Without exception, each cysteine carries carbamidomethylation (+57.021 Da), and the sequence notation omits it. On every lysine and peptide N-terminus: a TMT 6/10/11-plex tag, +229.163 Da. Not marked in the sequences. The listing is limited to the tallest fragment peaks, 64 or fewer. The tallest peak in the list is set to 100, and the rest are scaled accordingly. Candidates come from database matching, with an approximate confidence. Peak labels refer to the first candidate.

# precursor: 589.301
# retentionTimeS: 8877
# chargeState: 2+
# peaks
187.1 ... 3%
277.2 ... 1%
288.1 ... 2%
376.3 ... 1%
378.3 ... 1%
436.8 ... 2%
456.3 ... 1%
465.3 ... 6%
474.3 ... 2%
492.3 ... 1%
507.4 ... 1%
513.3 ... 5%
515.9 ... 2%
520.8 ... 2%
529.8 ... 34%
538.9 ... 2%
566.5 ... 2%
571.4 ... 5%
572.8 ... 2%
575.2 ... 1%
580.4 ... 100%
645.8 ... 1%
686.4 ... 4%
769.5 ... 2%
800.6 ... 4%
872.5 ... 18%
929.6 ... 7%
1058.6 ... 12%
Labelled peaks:
b3 +ILD: 571.4
b4 +D: 686.4
b5 +W: 872.5
b6 +G: 929.6
b7 +E: 1058.6
y4-H2O: 474.3
p-H2O++: 580.4
Proposed peptide: ILDDWGET (firm, 99%)
PTMs: only the fixed ones
Molecular formula: C50[13C]4H81N10[15N]O18
Monoisotopic mass: 1176.5866 Da
Matched intensity: 66%
Bonds covered: 5 of 7
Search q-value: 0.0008
Protein: Mesencephalic astrocyte-derived neurotrophic factor (MANF, P55145)
Location: 143-150
Peptide ends: one end was not made by the enzyme
Order taken from the database: I1-D3

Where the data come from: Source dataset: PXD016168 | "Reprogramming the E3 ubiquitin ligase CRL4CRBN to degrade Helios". Organism of origin: Homo sapiens. Proteins were subjected to digestion with trypsin. Setup: Orbitrap Fusion Lumos, CID. Fragment masses are of low resolution, good to about 0.5 m/z.